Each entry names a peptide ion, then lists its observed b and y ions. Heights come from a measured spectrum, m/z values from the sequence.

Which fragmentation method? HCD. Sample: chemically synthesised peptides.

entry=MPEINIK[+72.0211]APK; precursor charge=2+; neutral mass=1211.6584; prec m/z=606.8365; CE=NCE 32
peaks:
147.113 [60] <y1>
244.166 [100] <y2>
315.203 [19] <y3>
358.143 [24] <b3>
449.739 [9] <b7++>
471.227 [6] <b4>
515.319 [10] <y4>
541.316 [61] <y9++>
628.403 [8] <y5>
698.354 [5] <b6>
742.446 [17] <y6>
855.530 [16] <y7>
969.507 [12] <b8>
984.572 [18] <y8>
1066.560 [4] <b9>
1081.625 [17] <y9>

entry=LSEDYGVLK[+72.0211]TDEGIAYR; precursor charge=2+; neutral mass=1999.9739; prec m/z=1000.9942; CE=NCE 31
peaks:
175.119 [35] <y1>
201.123 [19] <b2>
330.166 [7] <b3>
338.182 [22] <y2>
409.219 [35] <y3>
445.193 [24] <b4>
522.303 [6] <y4>
539.277 [1] <b9++>
562.783 [4] <y9++>
579.325 [9] <y5>
619.325 [6] <y10++>
665.278 [11] <b6>
708.367 [22] <y6>
740.346 [3] <b13++>
764.346 [10] <b7>
778.901 [5] <y13++>
823.394 [22] <y7>
832.407 [4] <b15++>
877.430 [16] <b8>
900.936 [2] <y15++>
924.442 [62] <y8>
1124.558 [75] <y9>
1178.594 [5] <b10>
1237.642 [100] <y10>
1336.711 [10] <y11>
1393.732 [57] <y12>
1479.685 [2] <b13>
1556.796 [8] <y13>

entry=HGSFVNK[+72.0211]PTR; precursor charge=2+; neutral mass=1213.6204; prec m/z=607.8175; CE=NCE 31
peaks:
175.119 [39] <y1>
195.088 [100] <b2>
282.120 [14] <b3>
344.193 [4] <y5++>
373.219 [16] <y3>
393.727 [3] <y6++>
429.188 [8] <b4>
528.257 [3] <b5>
539.288 [3] <y9++>
573.336 [3] <y4>
642.299 [2] <b6>
687.378 [15] <y5>
786.447 [13] <y6>
842.416 [7] <b7>
933.515 [14] <y7>
939.468 [3] <b8>
1020.547 [51] <y8>
1077.569 [64] <y9>

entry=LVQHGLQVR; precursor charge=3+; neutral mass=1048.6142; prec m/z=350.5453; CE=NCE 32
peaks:
175.119 [24] <y1>
213.160 [12] <b2>
239.642 [1] <b4++>
274.187 [14] <y2>
355.209 [100] <y6++>
388.724 [2] <b7++>
402.246 [45] <y3>
419.238 [16] <y7++>
468.772 [64] <y8++>
478.277 [1] <b4>
515.330 [9] <y4>
535.299 [4] <b5>
572.352 [100] <y5>
709.410 [50] <y6>
776.441 [1] <b7>
837.469 [2] <y7>

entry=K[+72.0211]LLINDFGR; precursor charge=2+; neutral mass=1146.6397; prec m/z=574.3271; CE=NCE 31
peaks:
175.119 [19] <y1>
232.140 [2] <y2>
314.207 [39] <b2>
361.185 [3] <y6++>
379.209 [31] <y3>
427.292 [30] <b3>
487.271 [1] <b8++>
494.236 [11] <y4>
540.376 [1] <b4>
608.279 [38] <y5>
654.419 [1] <b5>
721.363 [50] <y6>
834.447 [100] <y7>
916.514 [1] <b7>
947.531 [22] <y8>

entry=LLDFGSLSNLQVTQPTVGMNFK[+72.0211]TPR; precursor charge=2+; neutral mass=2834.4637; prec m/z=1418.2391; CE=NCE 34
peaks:
175.119 [6] <y1>
227.175 [4] <b2>
272.172 [20] <y2>
342.202 [9] <b3>
373.219 [10] <y3>
489.271 [1] <b4>
546.292 [2] <b5>
573.336 [6] <y4>
633.324 [6] <b6>
720.404 [6] <y5>
746.408 [3] <b7>
833.440 [2] <b8>
834.447 [8] <y6>
947.483 [6] <b9>
965.487 [4] <y7>
1022.509 [38] <y8>
1060.567 [7] <b10>
1121.577 [9] <y9>
1188.626 [1] <b11>
1222.625 [4] <y10>
1287.694 [1] <b12>
1319.678 [100] <y11>
1447.736 [19] <y12>
1548.784 [40] <y13>
1647.852 [19] <y14>
1714.901 [1] <b16>
1775.911 [13] <y15>
1870.991 [1] <b18>
1888.995 [5] <y16>

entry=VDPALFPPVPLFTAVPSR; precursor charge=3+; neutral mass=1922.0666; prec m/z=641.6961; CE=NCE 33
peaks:
175.119 [10] <y1>
215.103 [6] <b2>
229.640 [1] <y4++>
262.151 [1] <y2>
312.155 [4] <b3>
359.204 [31] <y3>
383.193 [9] <b4>
389.216 [1] <y7++>
458.272 [25] <y4>
494.285 [17] <y9++>
496.277 [17] <b5>
529.309 [36] <y5>
543.819 [1] <y10++>
592.345 [1] <y11++>
630.357 [56] <y6>
640.872 [53] <y12++>
643.345 [38] <b6>
714.406 [1] <y13++>
740.398 [6] <b7>
777.425 [79] <y7>
806.466 [1] <y15++>
837.451 [2] <b8>
890.509 [22] <y8>
936.519 [6] <b9>
987.562 [100] <y9>
1086.631 [7] <y10>
1146.656 [1] <b11>
1183.683 [16] <y11>
1280.736 [5] <y12>
1427.805 [1] <y13>